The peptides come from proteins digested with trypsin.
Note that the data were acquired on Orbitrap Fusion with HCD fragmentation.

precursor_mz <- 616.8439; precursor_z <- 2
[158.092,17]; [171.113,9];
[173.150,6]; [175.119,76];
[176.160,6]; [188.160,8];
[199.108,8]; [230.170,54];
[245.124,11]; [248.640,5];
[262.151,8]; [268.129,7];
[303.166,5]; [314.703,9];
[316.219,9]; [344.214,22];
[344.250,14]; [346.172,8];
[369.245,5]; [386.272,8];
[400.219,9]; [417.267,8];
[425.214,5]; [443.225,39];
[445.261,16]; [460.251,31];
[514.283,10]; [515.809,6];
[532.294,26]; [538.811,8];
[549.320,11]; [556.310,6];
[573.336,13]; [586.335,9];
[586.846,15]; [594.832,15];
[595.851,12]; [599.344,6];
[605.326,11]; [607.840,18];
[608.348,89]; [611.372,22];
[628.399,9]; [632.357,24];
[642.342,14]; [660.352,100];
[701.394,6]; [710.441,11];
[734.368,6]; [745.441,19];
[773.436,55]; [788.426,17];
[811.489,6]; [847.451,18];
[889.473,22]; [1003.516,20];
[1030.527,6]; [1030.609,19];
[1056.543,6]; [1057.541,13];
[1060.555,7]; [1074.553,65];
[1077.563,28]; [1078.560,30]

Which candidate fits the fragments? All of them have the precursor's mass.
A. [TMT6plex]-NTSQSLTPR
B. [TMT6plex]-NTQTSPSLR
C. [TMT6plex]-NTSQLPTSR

[TMT6plex]-NTSQLPTSR, candidate C.

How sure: 0.99
Assigned peaks: 175.119 is y1, 262.151 is y2, 460.251 is y4, 573.336 is y5, 701.394 is y6, 788.426 is y7, 889.473 is y8, 344.214 is b1, 445.261 is b2, 532.294 is b3, 660.352 is b4, 773.436 is b5, 158.092 is y1-NH3, 245.124 is y2-NH3, 346.172 is y3-NH3, 443.225 is y4-NH3, 556.310 is y5-NH3, 514.283 is b3-H2O, 642.342 is b4-H2O, 316.219 is a1, 417.267 is a2, 632.357 is a4, 745.441 is a5, 607.840 is precursor-H2O++, 171.113 is internal-PT-CO, 199.108 is internal-PT, 230.170 is cleaved tag